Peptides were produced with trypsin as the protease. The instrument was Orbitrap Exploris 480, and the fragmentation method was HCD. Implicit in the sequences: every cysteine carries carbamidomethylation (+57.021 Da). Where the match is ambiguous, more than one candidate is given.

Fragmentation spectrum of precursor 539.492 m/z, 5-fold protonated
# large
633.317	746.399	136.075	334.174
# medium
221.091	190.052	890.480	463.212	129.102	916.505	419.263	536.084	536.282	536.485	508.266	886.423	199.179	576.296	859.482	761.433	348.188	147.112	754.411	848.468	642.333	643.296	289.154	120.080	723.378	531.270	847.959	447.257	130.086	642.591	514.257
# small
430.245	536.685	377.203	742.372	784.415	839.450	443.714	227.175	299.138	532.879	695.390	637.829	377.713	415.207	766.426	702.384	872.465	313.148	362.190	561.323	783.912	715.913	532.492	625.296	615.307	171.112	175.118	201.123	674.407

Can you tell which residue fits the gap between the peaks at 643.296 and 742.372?
Observed difference: 99.076. Matching residue: valine (V). Residue mass: 99.068.

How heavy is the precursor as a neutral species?
2692.424 Da, the result of (m/z minus 1.00728) times 5.

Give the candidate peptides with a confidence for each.
1. KSQLEHILLRPDTYIGSVEHTEK	99%

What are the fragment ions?
y1-18 129.102; y1-17 130.086; Y immonium 136.075; y1 147.112; y5-18^2 313.148; internal YIG 334.174; b6^2 362.190; y3 377.203; y7^2 415.207; y8^2 443.714; y4 514.257; precursor-17^5 536.084; precursor-17^5 M+1 536.282; precursor-17^5 M+2 536.485; precursor-17^5 M+3 536.685; y5-18 625.296; y5 643.296; b12^2 715.913; b6 723.378; y6 742.372; y19^3 746.399; b13^2 766.426; b14-17^2 839.450; b14^2 847.959; b14^2 M+1 848.468; y8 886.423

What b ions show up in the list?
b6, b12, b13 and b14.